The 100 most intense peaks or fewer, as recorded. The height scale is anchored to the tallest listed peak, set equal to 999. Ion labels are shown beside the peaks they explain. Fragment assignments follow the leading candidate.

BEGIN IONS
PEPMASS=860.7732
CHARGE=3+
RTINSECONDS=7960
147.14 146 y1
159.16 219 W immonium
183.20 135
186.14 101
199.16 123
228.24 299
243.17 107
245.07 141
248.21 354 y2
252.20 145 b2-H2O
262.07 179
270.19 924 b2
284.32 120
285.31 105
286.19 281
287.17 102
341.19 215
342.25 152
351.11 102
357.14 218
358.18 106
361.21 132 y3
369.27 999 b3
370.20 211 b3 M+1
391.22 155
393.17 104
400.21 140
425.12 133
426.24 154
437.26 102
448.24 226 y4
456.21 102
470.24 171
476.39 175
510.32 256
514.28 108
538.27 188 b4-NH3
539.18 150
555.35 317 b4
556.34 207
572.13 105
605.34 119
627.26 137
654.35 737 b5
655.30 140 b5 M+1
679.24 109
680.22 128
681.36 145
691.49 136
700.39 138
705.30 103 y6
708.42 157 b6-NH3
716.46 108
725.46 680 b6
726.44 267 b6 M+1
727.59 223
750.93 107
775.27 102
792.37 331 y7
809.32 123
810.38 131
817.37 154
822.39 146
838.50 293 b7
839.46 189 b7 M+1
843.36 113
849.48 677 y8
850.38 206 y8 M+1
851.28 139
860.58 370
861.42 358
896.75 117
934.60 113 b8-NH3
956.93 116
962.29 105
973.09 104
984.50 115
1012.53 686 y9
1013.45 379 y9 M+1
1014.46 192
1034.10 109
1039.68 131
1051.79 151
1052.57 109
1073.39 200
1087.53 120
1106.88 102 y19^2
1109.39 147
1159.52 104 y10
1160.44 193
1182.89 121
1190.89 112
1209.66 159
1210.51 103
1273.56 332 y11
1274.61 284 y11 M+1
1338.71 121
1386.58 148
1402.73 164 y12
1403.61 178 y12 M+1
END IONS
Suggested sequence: [Acetyl]-LNVWVALLNLENM[Oxidation]YGSQESLTK
How sure: 85%
PTMs: acetylation on the N-terminus and oxidation on M13
Calculated monoisotopic mass: 2579.2941 Da
Error: +1.4 ppm
Bond coverage: 17 of 21
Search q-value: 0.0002
Observed mass: 2579.298 Da
Order not shown by the fragments: L1-N2, L8-L10, Q17-E18

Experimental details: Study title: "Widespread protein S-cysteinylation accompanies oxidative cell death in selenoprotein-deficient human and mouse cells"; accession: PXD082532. Organisms in this study: Homo sapiens and Mus musculus. The sample: extract: in-gel tryptic digest. Proteins were subjected to digestion with trypsin. Instrument = Orbitrap Fusion Lumos; fragmentation = HCD. The fragment scans are low resolution (about ±0.5 m/z).